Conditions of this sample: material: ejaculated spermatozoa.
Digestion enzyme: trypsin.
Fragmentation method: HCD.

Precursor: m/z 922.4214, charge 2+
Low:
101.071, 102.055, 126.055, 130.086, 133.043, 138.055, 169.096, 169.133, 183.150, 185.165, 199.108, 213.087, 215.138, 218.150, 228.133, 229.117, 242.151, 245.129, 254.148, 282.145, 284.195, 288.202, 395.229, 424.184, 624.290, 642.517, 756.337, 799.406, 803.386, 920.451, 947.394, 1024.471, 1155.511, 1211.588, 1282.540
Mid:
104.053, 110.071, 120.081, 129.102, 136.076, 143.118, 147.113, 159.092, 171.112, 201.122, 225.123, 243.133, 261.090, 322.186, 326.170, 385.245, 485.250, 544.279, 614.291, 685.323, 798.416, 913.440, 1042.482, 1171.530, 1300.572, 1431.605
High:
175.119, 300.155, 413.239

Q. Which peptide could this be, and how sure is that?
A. [+42.0106]-SLGIMEEEDLAEYFR, 99%

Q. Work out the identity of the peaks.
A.
175.119 y(1) +R
322.186 y(2) +F
485.250 y(3) +Y
614.291 y(4) +E
685.323 y(5) +A
798.416 y(6) +L
913.440 y(7) +D
1042.482 y(8) +E
1171.530 y(9) +E
1300.572 y(10) +E
1431.605 y(11) +M
243.133 b(2) +[+42.0106]-SL
300.155 b(3) +G
413.239 b(4) +I
544.279 b(5) +M
1024.471 y(8)-H2O
225.123 b(2)-H2O
282.145 b(3)-H2O
395.229 b(4)-H2O
102.055 a(1)
215.138 a(2)
385.245 a(4)
143.118 int LG-CO
171.112 int LG
201.122 int DL-CO
229.117 int DL
245.129 int IM
261.090 int ME
284.195 int LGI
104.053 immonium M
120.081 immonium F
136.076 immonium Y

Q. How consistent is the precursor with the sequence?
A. Error in ppm: -3.4 (calculated m/z 922.4246).

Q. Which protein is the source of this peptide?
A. Coiled-coil domain-containing protein 42 (CCDC42, Q96M95), residues 2 to 16.

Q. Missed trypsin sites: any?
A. None were missed.

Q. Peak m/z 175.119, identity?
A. At m/z 175.119 the ion is y(1), which denotes the last residue (R), charge 1+.